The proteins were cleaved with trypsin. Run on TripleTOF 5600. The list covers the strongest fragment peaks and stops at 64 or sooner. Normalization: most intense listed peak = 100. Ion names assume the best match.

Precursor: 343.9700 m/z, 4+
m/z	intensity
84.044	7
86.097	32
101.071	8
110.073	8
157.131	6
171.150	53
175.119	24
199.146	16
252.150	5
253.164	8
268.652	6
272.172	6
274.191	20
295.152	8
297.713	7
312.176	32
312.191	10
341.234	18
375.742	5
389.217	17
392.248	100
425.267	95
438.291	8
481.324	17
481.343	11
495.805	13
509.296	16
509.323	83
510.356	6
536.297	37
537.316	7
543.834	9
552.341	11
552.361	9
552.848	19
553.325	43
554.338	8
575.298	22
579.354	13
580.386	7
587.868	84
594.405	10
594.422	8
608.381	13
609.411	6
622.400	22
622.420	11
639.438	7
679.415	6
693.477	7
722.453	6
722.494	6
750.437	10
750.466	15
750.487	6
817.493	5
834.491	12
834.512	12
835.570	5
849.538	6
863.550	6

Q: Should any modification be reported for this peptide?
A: No, there is none to report.

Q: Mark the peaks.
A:
175.119 y1 +R
312.176 y2 +H
425.267 y3 +I
553.325 y4 +Q
834.491 y7 +PAI
495.805 y8++ +R
552.341 y9++ +I
587.868 y10++ +A
392.248 y10+++
199.146 b2 +VV
295.152 y2-NH3
536.297 y4-NH3
268.652 y4-NH3++
543.834 y9-NH3++
579.354 y10-NH3++
171.150 a2
341.234 int(AIR)
84.044 immonium Q-NH3
86.097 immonium L/I
101.071 immonium Q
110.073 immonium H

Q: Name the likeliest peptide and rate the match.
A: VVAIRPAIQIHR
Estimated confidence: 99%

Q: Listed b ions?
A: b2.

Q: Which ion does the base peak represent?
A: The m/z 392.248 peak is y10+++, meaning the last 10 residues (AIRPAIQIHR), charge 3+.

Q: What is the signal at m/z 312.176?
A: m/z 312.176 is due to y2, that is, the last 2 residues (HR), charge 1+.

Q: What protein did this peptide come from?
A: Chondroitin sulfate proteoglycan 4 (CSPG4, Q6UVK1), residues 656 to 667.